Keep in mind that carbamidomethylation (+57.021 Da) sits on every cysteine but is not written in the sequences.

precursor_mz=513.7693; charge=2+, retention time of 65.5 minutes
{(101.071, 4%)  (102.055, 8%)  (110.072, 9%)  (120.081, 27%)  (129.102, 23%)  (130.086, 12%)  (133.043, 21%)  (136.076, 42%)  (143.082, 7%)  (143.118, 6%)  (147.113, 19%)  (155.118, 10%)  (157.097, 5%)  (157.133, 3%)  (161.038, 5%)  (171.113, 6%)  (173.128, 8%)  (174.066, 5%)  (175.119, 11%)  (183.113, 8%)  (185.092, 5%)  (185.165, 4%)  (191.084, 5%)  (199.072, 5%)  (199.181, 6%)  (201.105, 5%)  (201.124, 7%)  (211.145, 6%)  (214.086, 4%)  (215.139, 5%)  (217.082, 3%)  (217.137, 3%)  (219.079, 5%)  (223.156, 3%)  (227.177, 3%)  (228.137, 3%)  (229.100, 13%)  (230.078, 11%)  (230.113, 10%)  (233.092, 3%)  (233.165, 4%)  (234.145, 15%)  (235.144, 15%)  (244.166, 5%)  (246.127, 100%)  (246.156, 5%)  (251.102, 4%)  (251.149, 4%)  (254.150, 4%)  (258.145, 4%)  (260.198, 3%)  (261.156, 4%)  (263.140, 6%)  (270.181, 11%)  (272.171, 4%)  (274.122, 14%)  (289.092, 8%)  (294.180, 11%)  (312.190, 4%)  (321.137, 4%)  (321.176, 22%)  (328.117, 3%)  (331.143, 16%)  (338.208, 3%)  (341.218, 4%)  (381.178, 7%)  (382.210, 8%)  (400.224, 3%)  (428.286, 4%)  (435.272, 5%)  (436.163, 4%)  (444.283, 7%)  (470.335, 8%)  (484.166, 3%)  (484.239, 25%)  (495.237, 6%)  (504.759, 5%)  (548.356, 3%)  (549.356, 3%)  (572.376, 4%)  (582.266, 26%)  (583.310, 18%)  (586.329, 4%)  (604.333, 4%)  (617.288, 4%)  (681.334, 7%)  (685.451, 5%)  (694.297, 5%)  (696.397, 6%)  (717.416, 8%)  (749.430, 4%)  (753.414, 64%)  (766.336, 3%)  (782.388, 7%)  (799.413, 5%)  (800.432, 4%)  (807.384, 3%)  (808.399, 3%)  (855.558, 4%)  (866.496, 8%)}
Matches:
#1 CLGLVYSSK: 0.99
Modifications: only the fixed ones | Elemental formula: C45H75N11O14S | Monoisotopic mass: 1025.5216 Da | Explained intensity: 50% | Bond coverage: 8 of 8 | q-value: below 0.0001 | Precursor neutral mass: 1025.524 Da
Peak annotations:
- 129.102: y1-H2O
- 130.086: y1-NH3
- 133.043: a1
- 136.076: imm Y
- 143.118: int LG-CO
- 147.113: y1
- 171.113: int LG
- 233.092: int YS-H2O
- 234.145: y2
- 235.144: int VY-CO
- 246.127: a2
- 251.102: int YS
- 263.140: int VY
- 270.181: int GLV
- 274.122: b2
- 321.176: y3
- 331.143: b3
- 484.239: y4
- 504.759: precursor-H2O++
- 583.310: y5
- 696.397: y6
- 753.414: y7
- 866.496: y8

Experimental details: Protease for the digest: trypsin. Fragmentation type: HCD.